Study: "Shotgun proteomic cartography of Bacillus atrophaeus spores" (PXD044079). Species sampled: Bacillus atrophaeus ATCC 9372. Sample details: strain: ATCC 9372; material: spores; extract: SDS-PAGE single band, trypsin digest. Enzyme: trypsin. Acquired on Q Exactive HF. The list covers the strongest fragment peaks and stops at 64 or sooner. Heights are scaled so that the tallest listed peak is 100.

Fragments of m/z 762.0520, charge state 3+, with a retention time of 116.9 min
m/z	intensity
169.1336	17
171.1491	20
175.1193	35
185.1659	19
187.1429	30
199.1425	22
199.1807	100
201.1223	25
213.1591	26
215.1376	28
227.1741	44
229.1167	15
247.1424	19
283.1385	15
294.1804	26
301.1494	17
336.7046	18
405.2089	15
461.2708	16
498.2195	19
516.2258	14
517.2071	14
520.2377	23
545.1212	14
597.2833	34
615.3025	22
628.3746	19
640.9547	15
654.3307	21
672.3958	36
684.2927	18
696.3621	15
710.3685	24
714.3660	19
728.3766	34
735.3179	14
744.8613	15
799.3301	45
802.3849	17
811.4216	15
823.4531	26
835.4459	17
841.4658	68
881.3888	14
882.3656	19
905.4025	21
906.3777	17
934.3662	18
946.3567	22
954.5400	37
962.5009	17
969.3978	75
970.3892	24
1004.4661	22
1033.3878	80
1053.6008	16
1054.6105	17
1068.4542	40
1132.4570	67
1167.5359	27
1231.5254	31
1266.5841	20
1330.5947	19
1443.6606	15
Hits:
- ILSEEGLVIVVVSM[Oxidation]DM[Oxidation]NEFK (0.95)
Modified residues: oxidation on M14 and oxidation on M16
Molecular formula: C100H166N22O34S2
Calculated monoisotopic mass: 2283.1378 Da
Error: -1.6 ppm
Matched intensity: 48%
Backbone bonds with an ion: 10 of 19
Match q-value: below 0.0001
Protein: Ribonuclease J (rnj, A0ABM5LVU7)
Protein positions: 460-479
Taxon: Bacillus atrophaeus
Order not fixed by the main ion series: S3-V8, M16-E18, F19-K20
Peak annotations: 199.1807 -> a2, 227.1741 -> b2, 294.1804 -> y2, 405.2089 -> y3-H2O, 517.2071 -> y8++, 520.2377 -> y4-NH3, 684.2927 -> y5, 799.3301 -> y6, 823.4531 -> b8-H2O, 841.4658 -> b8, 882.3656 -> y7-CH4SO, 946.3567 -> y7, 954.5400 -> b9, 969.3978 -> y8-CH4SO, 1033.3878 -> y8, 1053.6008 -> b10, 1054.6105 -> b10 13C, 1068.4542 -> y9-CH4SO, 1132.4570 -> y9, 1231.5254 -> y10, 1330.5947 -> y11, 1443.6606 -> y12